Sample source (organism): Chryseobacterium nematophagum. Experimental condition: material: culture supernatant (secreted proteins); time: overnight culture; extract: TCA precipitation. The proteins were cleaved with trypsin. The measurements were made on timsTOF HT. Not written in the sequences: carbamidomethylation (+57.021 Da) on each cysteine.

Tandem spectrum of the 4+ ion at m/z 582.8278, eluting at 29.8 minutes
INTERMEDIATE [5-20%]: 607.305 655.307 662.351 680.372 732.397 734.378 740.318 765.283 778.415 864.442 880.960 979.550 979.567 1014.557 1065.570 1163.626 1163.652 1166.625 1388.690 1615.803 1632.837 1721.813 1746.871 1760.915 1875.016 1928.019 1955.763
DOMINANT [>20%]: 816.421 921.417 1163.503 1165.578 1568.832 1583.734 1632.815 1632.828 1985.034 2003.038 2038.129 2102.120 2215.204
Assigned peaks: 778.415 (y6); 1632.828 (y14); 1760.915 (y15); 880.960 (y15^2); 2003.038 (y17); 2102.120 (y18); 2215.204 (y19); 1568.832 (y14-64); 1615.803 (y14-17); 1985.034 (y17-18); 2038.129 (y18-64)
Candidates:
- LIVEIKPAKSDNLEKEM[+15.9949]VQK: fairly high
Monoisotopic mass: 2327.2770 Da | Error: +2.2 ppm | Bonds covered: 6 of 19 | Neutral mass: 2327.282 Da